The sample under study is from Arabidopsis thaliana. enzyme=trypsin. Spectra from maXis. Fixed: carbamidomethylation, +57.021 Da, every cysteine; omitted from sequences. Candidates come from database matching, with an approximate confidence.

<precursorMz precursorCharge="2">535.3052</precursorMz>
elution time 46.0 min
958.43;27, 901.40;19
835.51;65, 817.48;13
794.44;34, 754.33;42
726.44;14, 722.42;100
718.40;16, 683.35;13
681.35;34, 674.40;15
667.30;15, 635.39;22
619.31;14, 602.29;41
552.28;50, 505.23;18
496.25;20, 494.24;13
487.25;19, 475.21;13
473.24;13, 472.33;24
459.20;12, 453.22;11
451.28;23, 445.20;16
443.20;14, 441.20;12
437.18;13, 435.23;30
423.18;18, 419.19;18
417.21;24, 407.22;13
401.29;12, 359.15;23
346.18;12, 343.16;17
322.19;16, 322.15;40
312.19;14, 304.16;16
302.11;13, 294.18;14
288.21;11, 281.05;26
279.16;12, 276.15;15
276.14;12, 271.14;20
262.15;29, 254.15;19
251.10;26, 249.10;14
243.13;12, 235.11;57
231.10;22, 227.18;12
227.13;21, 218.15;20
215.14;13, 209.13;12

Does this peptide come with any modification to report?
Negative.

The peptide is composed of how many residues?
A total of 9 residues.

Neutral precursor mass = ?
By the relation M = (m/z − 1.00728) × 2, M is 1068.596 Da.

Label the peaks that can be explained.
y6 = 722.42, y7 = 835.51, b2 = 235.11, b4 = 435.23, y4 = 472.33, b4-H2O = 417.21, y5 = 635.39, y7-H2O = 817.48, y3 = 401.29, y2 = 288.21

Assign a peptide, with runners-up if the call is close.
1. AYLSYALLR [secure, 99%]